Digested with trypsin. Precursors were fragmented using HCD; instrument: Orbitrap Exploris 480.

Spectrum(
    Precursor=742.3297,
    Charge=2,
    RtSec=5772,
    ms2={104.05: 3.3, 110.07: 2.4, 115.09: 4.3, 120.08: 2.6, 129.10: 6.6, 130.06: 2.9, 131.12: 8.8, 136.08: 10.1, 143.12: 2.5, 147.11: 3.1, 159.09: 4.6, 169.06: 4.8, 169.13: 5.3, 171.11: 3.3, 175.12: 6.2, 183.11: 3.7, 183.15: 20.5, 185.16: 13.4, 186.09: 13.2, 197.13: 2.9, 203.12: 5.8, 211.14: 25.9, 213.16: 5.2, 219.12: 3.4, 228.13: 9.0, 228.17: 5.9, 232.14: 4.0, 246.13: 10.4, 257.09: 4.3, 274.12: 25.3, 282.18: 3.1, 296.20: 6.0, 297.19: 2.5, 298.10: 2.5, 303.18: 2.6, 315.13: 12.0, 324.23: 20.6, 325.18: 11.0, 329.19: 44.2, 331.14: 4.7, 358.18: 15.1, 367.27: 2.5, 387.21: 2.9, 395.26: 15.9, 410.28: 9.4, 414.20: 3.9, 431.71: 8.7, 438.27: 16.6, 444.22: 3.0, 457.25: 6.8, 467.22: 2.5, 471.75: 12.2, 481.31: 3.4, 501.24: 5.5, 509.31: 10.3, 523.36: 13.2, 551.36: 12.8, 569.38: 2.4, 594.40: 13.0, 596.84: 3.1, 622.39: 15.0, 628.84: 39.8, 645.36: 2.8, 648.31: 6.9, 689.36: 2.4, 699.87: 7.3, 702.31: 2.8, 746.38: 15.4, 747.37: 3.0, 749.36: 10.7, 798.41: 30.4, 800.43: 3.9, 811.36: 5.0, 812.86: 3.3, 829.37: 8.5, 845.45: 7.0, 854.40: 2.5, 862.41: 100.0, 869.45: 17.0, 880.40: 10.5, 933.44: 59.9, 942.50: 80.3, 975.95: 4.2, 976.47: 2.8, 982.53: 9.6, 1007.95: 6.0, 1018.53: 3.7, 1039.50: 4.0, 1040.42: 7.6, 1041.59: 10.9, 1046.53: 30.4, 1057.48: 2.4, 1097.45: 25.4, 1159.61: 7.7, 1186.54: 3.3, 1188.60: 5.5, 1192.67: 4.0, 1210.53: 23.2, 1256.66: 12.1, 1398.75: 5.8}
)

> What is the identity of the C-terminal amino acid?
Arginine, i.e. R.

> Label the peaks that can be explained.
y1 +R at 175.12, y2 +G at 232.14, y3 +P at 329.19, y5 +GD at 501.24, y6 +F at 648.31, y7 +T at 749.36, y8 +M at 880.40, y10 +GC[Carbamidomethyl] at 1097.45, y11 +L at 1210.53, b2 +IC[Carbamidomethyl] at 274.12, b3 +L at 387.21, a2 at 246.13, immonium M at 104.05, immonium F at 120.08

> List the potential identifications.
IC[Carbamidomethyl]LGC[Carbamidomethyl]MTFGDPGR [0.99]
Likely interfering peptide: GQEVADTGAPIM[Oxidation]VPVGNETLGR, charge 3, m/z 743.04; its peaks: b2 at 186.09, b3 at 315.13, b4 at 414.20, y6 at 689.36, y7 at 746.38, b9 at 829.37, y8 at 845.45, y9 at 942.50, b11 at 1039.50, b12 at 1186.54, y11 at 1188.60, y13 at 1398.75